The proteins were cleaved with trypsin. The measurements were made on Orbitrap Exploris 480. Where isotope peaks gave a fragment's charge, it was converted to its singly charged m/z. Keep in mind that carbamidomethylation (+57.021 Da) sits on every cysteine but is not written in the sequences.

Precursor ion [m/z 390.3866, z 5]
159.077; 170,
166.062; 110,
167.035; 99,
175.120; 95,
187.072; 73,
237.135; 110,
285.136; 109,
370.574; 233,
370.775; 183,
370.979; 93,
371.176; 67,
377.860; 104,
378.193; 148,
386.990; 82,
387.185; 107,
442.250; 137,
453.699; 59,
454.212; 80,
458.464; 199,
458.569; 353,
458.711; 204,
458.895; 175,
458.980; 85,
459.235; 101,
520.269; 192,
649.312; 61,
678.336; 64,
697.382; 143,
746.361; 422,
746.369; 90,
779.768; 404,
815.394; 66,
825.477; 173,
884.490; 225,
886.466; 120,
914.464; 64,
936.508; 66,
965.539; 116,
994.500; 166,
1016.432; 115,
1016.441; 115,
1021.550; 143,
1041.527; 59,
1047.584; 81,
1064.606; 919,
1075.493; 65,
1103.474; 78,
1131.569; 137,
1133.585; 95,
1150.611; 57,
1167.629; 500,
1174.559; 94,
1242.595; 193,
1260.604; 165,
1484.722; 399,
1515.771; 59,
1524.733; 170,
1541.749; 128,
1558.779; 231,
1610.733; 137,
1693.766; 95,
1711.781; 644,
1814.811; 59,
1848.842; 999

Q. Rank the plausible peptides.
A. VHTGERPHQCPECGKR - 99%

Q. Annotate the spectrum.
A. 175.120 [y(1)], 237.135 [b(2)], 370.574 [y(15)^5], 370.775 [y(15)^5 M+1], 370.979 [y(15)^5 M+2], 453.699 [y(7)++], 520.269 [y(4)], 649.312 [y(5)], 746.361 [y(6)], 886.466 [a(8)], 914.464 [b(8)], 1016.441 [y(8)-H2O], 1610.733 [y(13)], 1693.766 [y(14)-H2O], 1711.781 [y(14)], 1848.842 [y(15)]